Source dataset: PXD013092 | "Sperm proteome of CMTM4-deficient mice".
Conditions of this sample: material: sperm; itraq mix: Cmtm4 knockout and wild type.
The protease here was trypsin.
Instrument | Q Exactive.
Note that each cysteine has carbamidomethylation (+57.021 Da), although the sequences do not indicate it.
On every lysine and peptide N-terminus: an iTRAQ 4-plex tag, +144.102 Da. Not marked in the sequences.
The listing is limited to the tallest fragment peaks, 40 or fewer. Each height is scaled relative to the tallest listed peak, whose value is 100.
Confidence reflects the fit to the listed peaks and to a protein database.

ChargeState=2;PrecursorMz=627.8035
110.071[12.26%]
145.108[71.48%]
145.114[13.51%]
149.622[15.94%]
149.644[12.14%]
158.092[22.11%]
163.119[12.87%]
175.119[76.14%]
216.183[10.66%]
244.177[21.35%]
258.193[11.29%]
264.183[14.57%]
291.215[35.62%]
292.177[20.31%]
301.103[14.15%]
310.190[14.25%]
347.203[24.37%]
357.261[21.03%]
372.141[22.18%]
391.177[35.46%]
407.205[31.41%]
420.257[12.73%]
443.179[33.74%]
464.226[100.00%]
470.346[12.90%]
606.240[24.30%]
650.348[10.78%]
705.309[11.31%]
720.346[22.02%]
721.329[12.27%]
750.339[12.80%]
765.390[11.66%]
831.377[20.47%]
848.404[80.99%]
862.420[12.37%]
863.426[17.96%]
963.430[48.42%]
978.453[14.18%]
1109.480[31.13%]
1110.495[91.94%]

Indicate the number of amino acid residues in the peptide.
Residue count: 10.

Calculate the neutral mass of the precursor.
First m/z − 1.00728, then × 2: 1253.592 Da.

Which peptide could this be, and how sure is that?
FN(deam)QGMANTAR, probability 0.99

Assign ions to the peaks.
* 145.108 = cleaved tag
* 158.092 = y1-NH3
* 175.119 = y1
* 264.183 = a1
* 292.177 = b1
* 347.203 = y3
* 407.205 = b2
* 705.309 = b5-H2O
* 720.346 = y7
* 831.377 = y8-NH3
* 848.404 = y8
* 963.430 = y9

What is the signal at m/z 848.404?
Peak at m/z 848.404, assigned y8: the last 8 residues (QGMANTAR), charge 1+.

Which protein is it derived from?
Protein disulfide isomerase Creld2 (Creld2, Q9CYA0), residues 39 to 48.